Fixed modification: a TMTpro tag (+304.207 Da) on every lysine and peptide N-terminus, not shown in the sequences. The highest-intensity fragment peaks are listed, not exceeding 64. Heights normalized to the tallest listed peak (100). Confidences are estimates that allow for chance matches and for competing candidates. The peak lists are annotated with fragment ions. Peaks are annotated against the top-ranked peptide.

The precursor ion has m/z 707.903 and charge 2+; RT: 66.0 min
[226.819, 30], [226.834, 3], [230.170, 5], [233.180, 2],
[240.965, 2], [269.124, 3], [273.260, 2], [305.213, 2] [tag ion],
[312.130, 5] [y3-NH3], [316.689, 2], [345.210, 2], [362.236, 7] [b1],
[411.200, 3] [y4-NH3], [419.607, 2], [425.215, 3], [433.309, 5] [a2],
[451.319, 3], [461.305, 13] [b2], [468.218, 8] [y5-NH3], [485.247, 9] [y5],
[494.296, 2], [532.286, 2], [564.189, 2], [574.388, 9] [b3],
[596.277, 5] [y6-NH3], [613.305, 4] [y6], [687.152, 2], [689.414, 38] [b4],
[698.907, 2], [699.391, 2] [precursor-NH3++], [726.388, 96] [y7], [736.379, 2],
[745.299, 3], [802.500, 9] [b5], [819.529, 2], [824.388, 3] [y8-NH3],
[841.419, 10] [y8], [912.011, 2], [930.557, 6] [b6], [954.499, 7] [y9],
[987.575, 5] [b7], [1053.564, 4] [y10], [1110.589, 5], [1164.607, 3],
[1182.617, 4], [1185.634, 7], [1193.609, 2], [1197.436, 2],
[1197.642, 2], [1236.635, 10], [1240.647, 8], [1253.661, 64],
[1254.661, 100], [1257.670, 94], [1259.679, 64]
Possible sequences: {"GVLDLQGVN[Ammonia-loss]GR": 0.70}
Measured neutral mass: 1413.791 Da

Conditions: The proteins underwent trypsin digestion. The instrument in this experiment was Orbitrap Fusion Lumos.